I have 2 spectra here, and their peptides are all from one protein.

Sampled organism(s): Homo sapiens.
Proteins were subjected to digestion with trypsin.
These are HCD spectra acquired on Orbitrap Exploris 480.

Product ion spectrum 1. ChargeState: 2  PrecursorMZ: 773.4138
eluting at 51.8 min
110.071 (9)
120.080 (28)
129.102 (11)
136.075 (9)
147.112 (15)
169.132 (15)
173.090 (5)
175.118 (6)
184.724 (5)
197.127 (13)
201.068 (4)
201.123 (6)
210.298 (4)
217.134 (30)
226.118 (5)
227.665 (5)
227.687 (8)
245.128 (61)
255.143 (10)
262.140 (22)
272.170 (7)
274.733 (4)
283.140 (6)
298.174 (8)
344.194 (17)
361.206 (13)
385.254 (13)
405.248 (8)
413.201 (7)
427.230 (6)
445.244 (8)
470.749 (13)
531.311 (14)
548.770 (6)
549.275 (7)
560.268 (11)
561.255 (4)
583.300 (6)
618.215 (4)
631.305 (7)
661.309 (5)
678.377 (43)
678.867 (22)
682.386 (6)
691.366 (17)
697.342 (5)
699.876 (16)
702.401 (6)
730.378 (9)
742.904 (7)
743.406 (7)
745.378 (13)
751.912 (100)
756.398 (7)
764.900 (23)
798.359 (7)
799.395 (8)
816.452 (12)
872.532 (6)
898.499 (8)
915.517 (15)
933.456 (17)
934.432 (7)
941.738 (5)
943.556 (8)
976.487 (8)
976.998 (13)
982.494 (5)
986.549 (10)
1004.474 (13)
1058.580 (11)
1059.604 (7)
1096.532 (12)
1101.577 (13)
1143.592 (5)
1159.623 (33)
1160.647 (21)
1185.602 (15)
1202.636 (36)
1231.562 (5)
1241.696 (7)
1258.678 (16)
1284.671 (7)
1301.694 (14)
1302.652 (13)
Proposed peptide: FPVTDAVNK[Carbamyl]GLVDK
Match probability: 0.90
Peak labels: 120.080 is F immonium; 129.102 is y1-H2O; 147.112 is y1; 217.134 is a2; 245.128 is b2; 262.140 is y2; 298.174 is PVT internal; 344.194 is b3; 361.206 is y3; 413.201 is PVTD internal; 427.230 is b4-H2O; 445.244 is b4; 531.311 is y5; 560.268 is b5; 631.305 is b6; 691.366 is b13-H2O^2; 699.876 is y13^2; 702.401 is y6; 730.378 is b7; 764.900 is precursor-NH3^2; 816.452 is y7; 898.499 is y8-NH3; 915.517 is y8; 986.549 is y9; 1101.577 is y10; 1185.602 is y11-NH3; 1202.636 is y11; 1284.671 is b12; 1301.694 is y12

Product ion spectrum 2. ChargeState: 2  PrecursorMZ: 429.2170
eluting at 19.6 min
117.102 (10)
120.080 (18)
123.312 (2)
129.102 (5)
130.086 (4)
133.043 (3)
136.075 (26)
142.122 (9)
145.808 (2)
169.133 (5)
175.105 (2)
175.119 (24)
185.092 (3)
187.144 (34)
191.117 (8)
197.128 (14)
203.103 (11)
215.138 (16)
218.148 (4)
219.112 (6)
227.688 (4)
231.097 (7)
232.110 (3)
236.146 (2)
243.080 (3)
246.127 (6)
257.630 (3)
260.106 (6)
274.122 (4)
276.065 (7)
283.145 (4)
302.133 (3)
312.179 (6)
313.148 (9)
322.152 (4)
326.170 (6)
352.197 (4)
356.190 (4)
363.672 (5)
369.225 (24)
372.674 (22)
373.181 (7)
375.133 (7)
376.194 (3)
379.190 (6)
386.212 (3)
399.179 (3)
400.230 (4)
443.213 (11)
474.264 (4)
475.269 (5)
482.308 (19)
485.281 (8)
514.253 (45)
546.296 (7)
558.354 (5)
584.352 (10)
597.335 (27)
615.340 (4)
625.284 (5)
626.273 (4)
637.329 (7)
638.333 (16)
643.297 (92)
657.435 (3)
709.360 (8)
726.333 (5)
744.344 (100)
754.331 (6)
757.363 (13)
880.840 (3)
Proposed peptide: ITEAMHR
Match probability: 0.99
Peak labels: 175.119 is y1; 187.144 is a2; 197.128 is b2-H2O; 203.103 is TE-CO internal; 215.138 is b2; 231.097 is TE internal; 257.630 is y4^2; 302.133 is TEA internal; 312.179 is y2; 313.148 is y5-H2O^2; 322.152 is y5^2; 326.170 is b3-H2O; 363.672 is y6-H2O^2; 372.674 is y6^2; 443.213 is y3; 514.253 is y4; 625.284 is y5-H2O; 626.273 is y5-NH3; 643.297 is y5; 726.333 is y6-H2O; 744.344 is y6

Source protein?
Plectin (PLEC, Q15149).